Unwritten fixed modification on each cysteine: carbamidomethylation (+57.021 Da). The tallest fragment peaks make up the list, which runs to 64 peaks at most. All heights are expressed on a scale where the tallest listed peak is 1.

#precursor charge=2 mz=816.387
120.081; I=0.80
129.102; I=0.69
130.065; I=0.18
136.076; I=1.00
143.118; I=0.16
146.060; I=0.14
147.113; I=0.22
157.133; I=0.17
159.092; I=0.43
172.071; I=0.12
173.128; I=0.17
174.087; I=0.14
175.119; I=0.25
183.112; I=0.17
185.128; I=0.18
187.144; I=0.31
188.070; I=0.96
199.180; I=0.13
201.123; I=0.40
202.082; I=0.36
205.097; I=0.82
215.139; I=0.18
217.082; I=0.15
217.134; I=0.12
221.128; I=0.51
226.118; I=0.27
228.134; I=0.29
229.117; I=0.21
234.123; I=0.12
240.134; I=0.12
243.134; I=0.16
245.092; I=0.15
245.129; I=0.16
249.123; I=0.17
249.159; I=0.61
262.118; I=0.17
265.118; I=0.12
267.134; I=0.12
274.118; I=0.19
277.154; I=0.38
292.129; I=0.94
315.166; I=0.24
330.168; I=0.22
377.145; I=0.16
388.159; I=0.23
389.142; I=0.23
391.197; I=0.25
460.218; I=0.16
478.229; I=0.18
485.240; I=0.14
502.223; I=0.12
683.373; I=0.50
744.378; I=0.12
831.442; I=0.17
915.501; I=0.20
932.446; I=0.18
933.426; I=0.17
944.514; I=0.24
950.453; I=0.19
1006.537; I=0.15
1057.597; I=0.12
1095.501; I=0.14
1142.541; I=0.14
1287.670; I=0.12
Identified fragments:
mz,ion
205.097,y1 +W
292.129,y2 +S
277.154,b2 +LY
391.197,b3 +N
478.229,b4 +S
950.453,b8
274.118,y2-H2O
388.159,y3-H2O
389.142,y3-NH3
502.223,y4-NH3
460.218,b4-H2O
933.426,b8-NH3
1095.501,b9-H2O
249.159,a2
315.166,internal-NSL
330.168,internal-SLE
136.076,imm Y
159.092,imm W
Call: LYNSLEETYLNSW
Reliability: 0.99
Not ruled out: none in contention
Modifications: none; Explained intensity: 37%; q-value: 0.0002; From protein: Presequence protease, mitochondrial (100120144, A0A7M7G4T9); Order not fixed by the main ion series: L1-Y2, L5-T8, Y9-N11

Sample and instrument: This one is from Nasonia vitripennis. Proteins were proteolysed with trypsin. Analysis was carried out on Q Exactive HF.